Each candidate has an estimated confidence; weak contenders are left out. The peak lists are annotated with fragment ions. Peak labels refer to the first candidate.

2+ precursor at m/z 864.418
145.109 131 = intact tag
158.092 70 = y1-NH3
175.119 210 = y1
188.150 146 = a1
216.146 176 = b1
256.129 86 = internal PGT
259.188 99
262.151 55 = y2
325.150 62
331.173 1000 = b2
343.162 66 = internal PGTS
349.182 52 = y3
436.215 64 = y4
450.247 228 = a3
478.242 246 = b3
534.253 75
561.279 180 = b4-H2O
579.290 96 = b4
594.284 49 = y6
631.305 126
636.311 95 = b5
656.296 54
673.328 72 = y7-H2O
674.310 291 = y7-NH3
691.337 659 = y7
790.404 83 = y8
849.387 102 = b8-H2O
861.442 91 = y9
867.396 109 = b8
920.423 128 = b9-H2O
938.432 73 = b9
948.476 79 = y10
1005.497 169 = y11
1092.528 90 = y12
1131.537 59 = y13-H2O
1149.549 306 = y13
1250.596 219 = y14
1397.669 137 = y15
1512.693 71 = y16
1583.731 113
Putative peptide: [iTRAQ4plex]-ADFTGSGSAVPGTSSSR
Assignment confidence: 0.99
Formula: C68[13C]3H114N21[15N]O28
Bonds covered: 15 of 16
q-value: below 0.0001
Protein: Protein DDI1 homolog 1 (Ddi1, Q9DAF3)
Residues the ladder does not order: G12-T13

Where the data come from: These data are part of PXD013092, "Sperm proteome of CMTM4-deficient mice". The specimen is from Mus musculus. Sample conditions: material: sperm; itraq mix: Cmtm4 knockout and wild type. Proteins were subjected to digestion with trypsin. Instrument used: Q Exactive.